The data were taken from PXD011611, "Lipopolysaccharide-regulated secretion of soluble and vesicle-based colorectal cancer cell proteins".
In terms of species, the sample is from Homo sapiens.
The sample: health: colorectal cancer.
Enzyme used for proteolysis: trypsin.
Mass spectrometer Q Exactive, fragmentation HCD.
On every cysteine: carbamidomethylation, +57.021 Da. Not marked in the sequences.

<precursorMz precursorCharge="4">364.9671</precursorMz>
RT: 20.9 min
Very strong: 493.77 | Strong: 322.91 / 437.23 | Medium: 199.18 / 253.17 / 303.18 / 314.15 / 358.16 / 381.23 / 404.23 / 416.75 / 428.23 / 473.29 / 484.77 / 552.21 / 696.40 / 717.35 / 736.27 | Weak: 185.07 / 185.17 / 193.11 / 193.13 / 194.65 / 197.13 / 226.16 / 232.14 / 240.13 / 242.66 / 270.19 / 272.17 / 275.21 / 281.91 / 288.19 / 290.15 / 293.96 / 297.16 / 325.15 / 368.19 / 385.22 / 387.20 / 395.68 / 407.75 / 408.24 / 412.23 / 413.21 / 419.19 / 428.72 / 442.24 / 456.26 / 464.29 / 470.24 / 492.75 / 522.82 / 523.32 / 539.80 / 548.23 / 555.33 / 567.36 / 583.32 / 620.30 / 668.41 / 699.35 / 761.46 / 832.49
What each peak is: 761.46 y6; 381.23 y6 2+; 832.49 y7; 416.75 y7 2+; 473.29 y8 2+; 522.82 y9 2+; 314.15 b4; 413.21 b5; 696.40 b8; 385.22 a5; 668.41 a8; 523.32 y9 2+ iso1
Call: AANGVVLATEKKQK
Estimated probability: 90%
Mods: none | Calculated mass: 1455.8409 Da | Precursor mass error: -1.1 ppm | Matched intensity: 14% | Backbone bonds with an ion: 5 of 13 | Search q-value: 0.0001 | From protein: Proteasome subunit alpha type-2 (PSMA2, P25787) | Protein positions: 40-53 | Organism: Homo sapiens | Precursor neutral mass: 1455.839 Da | Residues whose order the peaks leave open: A1-G4, T9-K14